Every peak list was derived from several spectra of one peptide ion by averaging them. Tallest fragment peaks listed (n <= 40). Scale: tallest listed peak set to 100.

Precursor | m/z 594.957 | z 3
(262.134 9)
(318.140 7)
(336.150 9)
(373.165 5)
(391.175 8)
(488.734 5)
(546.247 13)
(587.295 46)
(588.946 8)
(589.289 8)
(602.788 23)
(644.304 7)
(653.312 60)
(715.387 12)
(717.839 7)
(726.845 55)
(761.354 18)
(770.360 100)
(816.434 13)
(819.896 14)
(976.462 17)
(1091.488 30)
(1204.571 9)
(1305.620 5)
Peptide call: GSVSFTIDC(cam)TKPVEDK - almost certain
Elemental formula: C76H123N19O28S; Theoretical neutral mass: 1781.8506 Da; Matched intensity: 100%
Assignments: y2 at 262.134, y3 at 391.175, y5 at 587.295, y6 at 715.387, y7 at 816.434, y8 at 976.462, y8^2+ at 488.734, y9 at 1091.488, y9^2+ at 546.247, y10 at 1204.571, y10^2+ at 602.788, y11 at 1305.620, y11^2+ at 653.312, y12^2+ at 726.845, y13^2+ at 770.360, y14^2+ at 819.896, b14^2+ at 761.354, y3-H2O at 373.165, y11-H2O^2+ at 644.304, y12-H2O^2+ at 717.839, p-H2O^3+ at 588.946, internal SFT-H2O at 318.140, internal SFT at 336.150, p-H2O^3+ 13C at 589.289

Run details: The origin of the sample is Zea mays. Precursor fragmentation: CID.